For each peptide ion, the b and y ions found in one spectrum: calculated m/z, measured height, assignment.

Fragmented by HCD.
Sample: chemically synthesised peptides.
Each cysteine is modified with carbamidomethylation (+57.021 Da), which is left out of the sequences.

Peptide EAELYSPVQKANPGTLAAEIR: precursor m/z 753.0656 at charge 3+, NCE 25
peak 175.119 I=0.04 [y1]
peak 201.087 I=0.15 [b2]
peak 280.164 I=0.01 [y5 2+]
peak 288.203 I=0.11 [y2]
peak 330.130 I=0.54 [b3]
peak 336.706 I=0.01 [y6 2+]
peak 417.246 I=0.04 [y3]
peak 443.214 I=0.22 [b4]
peak 464.267 I=0.49 [y9 2+]
peak 488.283 I=0.13 [y4]
peak 521.288 I=0.05 [y10 2+]
peak 559.320 I=0.23 [y5]
peak 573.295 I=0.01 [b10 2+]
peak 606.277 I=0.14 [b5]
peak 608.814 I=0.04 [b11 2+]
peak 620.854 I=0.06 [y12 2+]
peak 665.836 I=0.05 [b12 2+]
peak 672.404 I=0.13 [y6]
peak 684.883 I=0.07 [y13 2+]
peak 693.309 I=0.09 [b6]
peak 714.362 I=0.01 [b13 2+]
peak 734.418 I=0.03 [y14 2+]
peak 773.452 I=0.10 [y7]
peak 782.944 I=0.79 [y15 2+]
peak 793.396 I=0.02 [b15 2+]
peak 826.460 I=1.00 [y16 2+]
peak 830.473 I=0.10 [y8]
peak 885.457 I=0.01 [b17 2+]
peak 907.992 I=0.60 [y17 2+]
peak 927.526 I=0.47 [y9]
peak 964.534 I=0.17 [y18 2+]
peak 1017.489 I=0.02 [b9]
peak 1029.055 I=0.07 [y19 2+]
peak 1041.569 I=0.09 [y10]
peak 1112.606 I=0.06 [y11]
peak 1216.621 I=0.03 [b11]
peak 1240.701 I=0.02 [y12]
peak 1330.664 I=0.10 [b12]
peak 1368.759 I=0.01 [y13]

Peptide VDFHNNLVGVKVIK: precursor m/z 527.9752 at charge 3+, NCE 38
peak 147.113 I=0.90 [y1]
peak 215.103 I=0.18 [b2]
peak 260.197 I=0.37 [y2]
peak 307.140 I=0.07 [b5 2+]
peak 322.229 I=0.12 [y6 2+]
peak 359.265 I=0.32 [y3]
peak 364.162 I=0.12 [b6 2+]
peak 487.360 I=0.29 [y4]
peak 499.230 I=0.20 [b4]
peak 586.429 I=0.04 [y5]
peak 610.877 I=0.14 [y11 2+]
peak 613.273 I=0.27 [b5]
peak 643.450 I=1.00 [y6]
peak 727.316 I=0.99 [b6]
peak 741.925 I=0.05 [y13 2+]
peak 742.519 I=0.36 [y7]
peak 840.400 I=0.40 [b7]
peak 969.646 I=0.07 [y9]
peak 996.490 I=0.13 [b9]
peak 1083.688 I=0.11 [y10]
peak 1095.558 I=0.04 [b10]

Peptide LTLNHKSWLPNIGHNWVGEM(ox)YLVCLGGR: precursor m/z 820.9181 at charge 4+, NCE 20
peak 175.119 I=0.11 [y1]
peak 215.139 I=0.06 [b2]
peak 232.140 I=0.05 [y2]
peak 281.642 I=0.05 [y5 2+]
peak 289.162 I=0.23 [y3]
peak 331.176 I=0.07 [y6 2+]
peak 402.246 I=0.14 [y4]
peak 469.250 I=0.05 [y8 2+]
peak 542.768 I=0.13 [y9 2+]
peak 547.311 I=0.18 [b9 2+]
peak 562.277 I=0.70 [y5]
peak 635.800 I=0.07 [y11 2+]
peak 638.004 I=0.11 [b16 3+]
peak 661.345 I=1.00 [y6]
peak 671.027 I=0.07 [b17 3+]
peak 730.019 I=0.14 [y19 3+]
peak 733.048 I=0.20 [b19 3+]
peak 774.429 I=0.33 [y7]
peak 778.373 I=0.05 [y13 2+]
peak 782.060 I=0.58 [b20 3+]
peak 836.414 I=0.28 [b21 3+]
peak 874.109 I=0.27 [b22 3+]
peak 901.449 I=0.07 [y23 3+]
peak 907.132 I=0.11 [b23 3+]
peak 937.492 I=0.30 [y8]
peak 956.502 I=0.06 [b16 2+]
peak 960.476 I=0.10 [b24 3+]
peak 1006.037 I=0.18 [b17 2+]
peak 1034.547 I=0.05 [b18 2+]
peak 1084.528 I=0.12 [y9]
peak 1099.069 I=0.13 [b19 2+]
peak 1172.586 I=0.23 [b20 2+]
peak 1254.118 I=0.15 [b21 2+]
peak 1270.592 I=0.11 [y11]
peak 1310.660 I=0.09 [b22 2+]

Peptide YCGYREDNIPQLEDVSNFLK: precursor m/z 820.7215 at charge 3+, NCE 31
peak 147.113 I=0.08 [y1]
peak 204.136 I=0.01 [y3 2+]
peak 260.197 I=0.08 [y2]
peak 324.101 I=0.11 [b2]
peak 381.123 I=0.02 [b3]
peak 407.265 I=0.09 [y3]
peak 472.682 I=0.03 [b7 2+]
peak 521.308 I=0.07 [y4]
peak 529.703 I=0.20 [b8 2+]
peak 586.245 I=0.07 [b9 2+]
peak 596.814 I=0.03 [y10 2+]
peak 608.340 I=0.28 [y5]
peak 634.772 I=0.03 [b10 2+]
peak 645.340 I=0.73 [y11 2+]
peak 698.801 I=0.06 [b11 2+]
peak 700.287 I=0.03 [b5]
peak 707.409 I=0.20 [y6]
peak 755.343 I=0.02 [b12 2+]
peak 822.436 I=0.28 [y7]
peak 829.330 I=0.01 [b6]
peak 944.357 I=0.20 [b7]
peak 951.478 I=0.48 [y8]
peak 1058.400 I=1.00 [b8]
peak 1064.562 I=0.56 [y9]
peak 1069.032 I=0.08 [y18 2+]
peak 1171.484 I=0.84 [b9]
peak 1192.621 I=0.14 [y10]
peak 1289.674 I=0.60 [y11]
peak 1396.595 I=0.05 [b11]

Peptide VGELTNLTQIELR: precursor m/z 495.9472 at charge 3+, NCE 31
peak 157.097 I=0.17 [b2]
peak 175.119 I=0.40 [y1]
peak 286.140 I=0.12 [b3]
peak 288.203 I=0.57 [y2]
peak 380.222 I=0.07 [y6 2+]
peak 399.224 I=0.10 [b4]
peak 417.246 I=0.61 [y3]
peak 500.271 I=0.20 [b5]
peak 530.330 I=0.85 [y4]
peak 658.388 I=1.00 [y5]
peak 727.398 I=0.04 [b7]
peak 759.436 I=0.69 [y6]
peak 872.520 I=0.08 [y7]

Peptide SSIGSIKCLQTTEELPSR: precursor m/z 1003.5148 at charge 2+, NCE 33
peak 175.119 I=0.46 [y1]
peak 345.177 I=0.18 [b4]
peak 359.204 I=1.00 [y3]
peak 432.209 I=0.25 [b5]
peak 472.288 I=0.80 [y4]
peak 545.293 I=0.12 [b6]
peak 601.330 I=0.22 [y5]
peak 730.373 I=0.13 [y6]
peak 731.372 I=0.27 [y12 2+]
peak 831.421 I=0.20 [y7]
peak 831.430 I=0.20 [y14 2+]
peak 833.419 I=0.22 [b8]
peak 932.468 I=0.63 [y8]
peak 1060.527 I=0.47 [y9]
peak 1173.611 I=0.55 [y10]
peak 1175.609 I=0.15 [b11]
peak 1333.642 I=0.94 [y11]
peak 1461.737 I=0.46 [y12]
peak 1534.742 I=0.11 [b14]

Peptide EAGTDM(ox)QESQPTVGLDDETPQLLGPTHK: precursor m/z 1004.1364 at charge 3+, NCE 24
peak 147.113 I=0.02 [y1]
peak 201.087 I=0.02 [b2]
peak 258.108 I=0.02 [b3]
peak 284.172 I=0.02 [y2]
peak 359.156 I=0.03 [b4]
peak 385.219 I=0.01 [y3]
peak 447.264 I=0.01 [y8 2+]
peak 474.183 I=0.03 [b5]
peak 482.272 I=0.07 [y4]
peak 495.790 I=0.31 [y9 2+]
peak 539.294 I=0.39 [y5]
peak 546.314 I=0.08 [y10 2+]
peak 610.835 I=0.03 [y11 2+]
peak 621.218 I=0.04 [b6]
peak 652.378 I=0.11 [y6]
peak 668.349 I=0.07 [y12 2+]
peak 725.862 I=0.10 [y13 2+]
peak 749.277 I=0.05 [b7]
peak 765.462 I=0.07 [y7]
peak 782.404 I=0.05 [y14 2+]
peak 810.915 I=0.44 [y15 2+]
peak 860.449 I=0.11 [y16 2+]
peak 878.320 I=0.08 [b8]
peak 893.520 I=0.02 [y8]
peak 910.973 I=0.04 [y17 2+]
peak 959.499 I=1.00 [y18 2+]
peak 965.352 I=0.04 [b9]
peak 990.573 I=0.38 [y9]
peak 1023.529 I=0.10 [y19 2+]
peak 1067.045 I=0.29 [y20 2+]
peak 1091.621 I=0.10 [y10]
peak 1093.410 I=0.19 [b10]
peak 1131.566 I=0.16 [y21 2+]
peak 1190.463 I=0.01 [b11]
peak 1195.595 I=0.10 [y22 2+]
peak 1220.663 I=0.04 [y11]
peak 1269.113 I=0.08 [y23 2+]
peak 1291.511 I=0.03 [b12]
peak 1326.626 I=0.07 [y24 2+]
peak 1335.690 I=0.05 [y12]
peak 1377.150 I=0.01 [y25 2+]
peak 1390.579 I=0.05 [b13]
peak 1405.661 I=0.03 [y26 2+]
peak 1447.601 I=0.02 [b14]
peak 1450.717 I=0.09 [y13]
peak 1560.685 I=0.01 [b15]
peak 1563.801 I=0.01 [y14]
peak 1620.823 I=0.08 [y15]
peak 1675.712 I=0.01 [b16]
peak 1719.891 I=0.01 [y16]
peak 1790.739 I=0.01 [b17]
peak 1917.992 I=0.01 [y18]

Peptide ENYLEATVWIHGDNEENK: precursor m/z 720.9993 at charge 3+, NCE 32
peak 147.113 I=0.14 [y1]
peak 244.093 I=0.74 [b2]
peak 261.156 I=0.36 [y2]
peak 390.198 I=0.07 [y3]
peak 407.156 I=0.29 [b3]
peak 471.699 I=0.37 [y8 2+]
peak 519.241 I=0.03 [y4]
peak 520.240 I=0.04 [b4]
peak 528.241 I=0.08 [y9 2+]
peak 621.281 I=0.33 [y10 2+]
peak 633.284 I=0.18 [y5]
peak 670.815 I=0.11 [y11 2+]
peak 748.311 I=0.12 [y6]
peak 756.857 I=0.40 [y13 2+]
peak 805.332 I=0.66 [y7]
peak 821.368 I=0.45 [b7]
peak 821.379 I=0.45 [y14 2+]
peak 821.878 I=0.20 [b14 2+]
peak 877.921 I=0.20 [y15 2+]
peak 942.391 I=1.00 [y8]
peak 959.453 I=0.05 [y16 2+]
peak 1055.475 I=0.41 [y9]
peak 1241.555 I=0.48 [y10]
peak 1340.623 I=0.11 [y11]
peak 1441.671 I=0.06 [y12]
peak 1512.708 I=0.03 [y13]

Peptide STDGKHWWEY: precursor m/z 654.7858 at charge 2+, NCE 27
peak 182.081 I=0.29 [y1]
peak 189.087 I=0.33 [b2]
peak 304.114 I=0.05 [b3]
peak 311.124 I=0.13 [y2]
peak 361.135 I=0.02 [b4]
peak 406.688 I=0.06 [b7 2+]
peak 489.230 I=0.06 [b5]
peak 497.203 I=0.14 [y3]
peak 499.728 I=0.35 [b8 2+]
peak 503.233 I=0.22 [y7 2+]
peak 560.746 I=0.29 [y8 2+]
peak 564.249 I=1.00 [b9 2+]
peak 611.270 I=0.18 [y9 2+]
peak 626.289 I=0.11 [b6]
peak 683.282 I=0.06 [y4]
peak 812.369 I=0.46 [b7]
peak 820.341 I=0.12 [y5]
peak 948.436 I=0.03 [y6]
peak 998.448 I=0.66 [b8]
peak 1005.458 I=0.15 [y7]
peak 1120.485 I=0.31 [y8]
peak 1127.490 I=0.13 [b9]
peak 1221.532 I=0.02 [y9]

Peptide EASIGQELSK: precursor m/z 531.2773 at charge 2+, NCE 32
peak 147.113 I=0.03 [y1]
peak 201.087 I=0.09 [b2]
peak 234.145 I=0.12 [y2]
peak 288.119 I=0.05 [b3]
peak 347.229 I=0.07 [y3]
peak 387.721 I=0.04 [y7 2+]
peak 431.237 I=0.01 [y8 2+]
peak 476.271 I=0.08 [y4]
peak 604.330 I=0.06 [y5]
peak 661.352 I=1.00 [y6]
peak 774.436 I=0.13 [y7]
peak 861.468 I=0.27 [y8]
peak 932.505 I=0.03 [y9]

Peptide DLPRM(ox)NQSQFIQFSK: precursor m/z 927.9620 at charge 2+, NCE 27
peak 147.113 I=0.04 [y1]
peak 234.145 I=0.15 [y2]
peak 381.213 I=0.23 [y3]
peak 482.272 I=0.02 [b4]
peak 509.272 I=0.21 [y4]
peak 543.753 I=0.03 [b9 2+]
peak 617.288 I=0.15 [b10 2+]
peak 622.356 I=0.09 [y5]
peak 673.830 I=0.06 [b11 2+]
peak 737.859 I=0.12 [b12 2+]
peak 769.424 I=0.06 [y6]
peak 811.393 I=0.12 [b13 2+]
peak 813.906 I=0.30 [y13 2+]
peak 854.909 I=0.03 [b14 2+]
peak 870.448 I=1.00 [y14 2+]
peak 871.409 I=0.05 [b7]
peak 958.441 I=0.05 [b8]
peak 984.515 I=0.05 [y8]
peak 1086.500 I=0.10 [b9]
peak 1233.568 I=0.12 [b10]
peak 1346.652 I=0.18 [b11]
peak 1474.711 I=0.10 [b12]

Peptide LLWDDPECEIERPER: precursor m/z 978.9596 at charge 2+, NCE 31
peak 175.119 I=0.04 [y1]
peak 401.214 I=0.06 [y3]
peak 544.761 I=0.04 [y8 2+]
peak 557.315 I=0.04 [y4]
peak 657.809 I=1.00 [y10 2+]
peak 715.322 I=0.14 [y11 2+]
peak 865.876 I=0.02 [y13 2+]
peak 922.418 I=0.02 [y14 2+]

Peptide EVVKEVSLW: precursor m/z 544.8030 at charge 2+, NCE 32
peak 205.097 I=1.00 [y1]
peak 229.118 I=0.17 [b2]
peak 318.181 I=0.14 [y2]
peak 328.187 I=0.02 [b3]
peak 405.213 I=0.02 [y3]
peak 456.282 I=0.06 [b4]
peak 585.324 I=0.08 [b5]
peak 684.393 I=0.08 [b6]
peak 761.419 I=0.07 [y6]
peak 771.425 I=0.11 [b7]
peak 860.488 I=0.13 [y7]
peak 884.509 I=0.08 [b8]